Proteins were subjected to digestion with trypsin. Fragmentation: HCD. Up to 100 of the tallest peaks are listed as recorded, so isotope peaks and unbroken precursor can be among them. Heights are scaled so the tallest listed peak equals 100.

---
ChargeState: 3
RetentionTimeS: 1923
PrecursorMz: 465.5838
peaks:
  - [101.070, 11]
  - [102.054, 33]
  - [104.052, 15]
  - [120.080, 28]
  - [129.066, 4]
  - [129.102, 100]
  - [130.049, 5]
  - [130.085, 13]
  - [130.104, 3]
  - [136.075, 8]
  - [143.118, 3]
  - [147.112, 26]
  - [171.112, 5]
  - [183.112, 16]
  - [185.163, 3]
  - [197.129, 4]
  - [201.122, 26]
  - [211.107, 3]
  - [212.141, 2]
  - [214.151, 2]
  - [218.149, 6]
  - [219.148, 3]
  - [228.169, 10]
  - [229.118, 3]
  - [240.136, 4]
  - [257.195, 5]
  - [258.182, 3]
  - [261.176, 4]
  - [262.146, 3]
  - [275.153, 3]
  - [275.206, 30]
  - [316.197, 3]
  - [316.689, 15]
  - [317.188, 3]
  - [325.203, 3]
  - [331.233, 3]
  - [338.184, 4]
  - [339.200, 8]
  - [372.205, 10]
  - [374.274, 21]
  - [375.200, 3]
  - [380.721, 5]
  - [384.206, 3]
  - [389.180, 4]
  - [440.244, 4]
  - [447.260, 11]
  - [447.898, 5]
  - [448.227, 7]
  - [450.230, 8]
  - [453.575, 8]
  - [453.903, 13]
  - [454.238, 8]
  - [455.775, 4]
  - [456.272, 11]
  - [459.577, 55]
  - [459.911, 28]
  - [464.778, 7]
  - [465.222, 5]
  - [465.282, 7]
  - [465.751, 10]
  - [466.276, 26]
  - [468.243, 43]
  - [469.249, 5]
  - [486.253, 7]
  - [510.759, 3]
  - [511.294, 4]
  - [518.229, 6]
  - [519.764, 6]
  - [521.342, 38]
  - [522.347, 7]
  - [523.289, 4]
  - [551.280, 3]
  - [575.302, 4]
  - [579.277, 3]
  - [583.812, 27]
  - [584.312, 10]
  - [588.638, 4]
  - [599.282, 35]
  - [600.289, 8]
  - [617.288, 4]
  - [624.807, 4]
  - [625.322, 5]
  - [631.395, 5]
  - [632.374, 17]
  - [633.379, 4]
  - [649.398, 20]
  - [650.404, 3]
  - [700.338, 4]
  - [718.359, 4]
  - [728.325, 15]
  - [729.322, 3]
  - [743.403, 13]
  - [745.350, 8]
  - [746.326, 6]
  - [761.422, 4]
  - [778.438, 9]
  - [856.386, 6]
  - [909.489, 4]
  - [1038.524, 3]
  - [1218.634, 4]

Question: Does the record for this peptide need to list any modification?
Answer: No, nothing to report.

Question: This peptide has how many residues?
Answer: Residues: 11.

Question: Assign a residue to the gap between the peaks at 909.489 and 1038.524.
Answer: The observed gap, 129.035, agrees with the residue mass of glutamate (E), 129.043.

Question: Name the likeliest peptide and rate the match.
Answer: {"EVKEMEQFVKK": "99%"}

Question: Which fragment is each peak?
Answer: y1 147.112; y2 275.206; y3 374.274; y4 521.342; y4^2 261.176; y5 649.398; y5^2 325.203; y6 778.438; y7 909.489; y8 1038.524; y8^2 519.764; y9^2 583.812; b2 229.118; b4 486.253; b5 617.288; b6 746.326; b10^2 624.807; y1-H2O 129.102; y1-NH3 130.085; y2-H2O 257.195; y2-NH3 258.182; y5-NH3 632.374; y5-NH3^2 316.689; y6-NH3 761.422; y6-H2O^2 380.721; y8-H2O^2 510.759; y9-NH3^2 575.302; b2-H2O 211.107; b3-H2O 339.200; b4-H2O 468.243; b5-H2O 599.282; b6-H2O 728.325; b7-H2O 856.386; a1 102.054; a2 201.122; p-H2O^3 459.577; int. VK 228.169; int. QFV 375.200; int. KEM 389.180; imm Q 101.070; imm M 104.052; imm F 120.080; y1-H2O+i 130.104; y5-NH3^2+i 317.188; p-H2O^3+i 459.911; b4-H2O+i 469.249; y4+i 522.347; y9^2+i 584.312; b5-H2O+i 600.289; y5-NH3+i 633.379; y5+i 650.404; b6-H2O+i 729.322

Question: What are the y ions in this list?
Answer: y1, y2, y3, y4, y5, y6, y7, y8 and y9.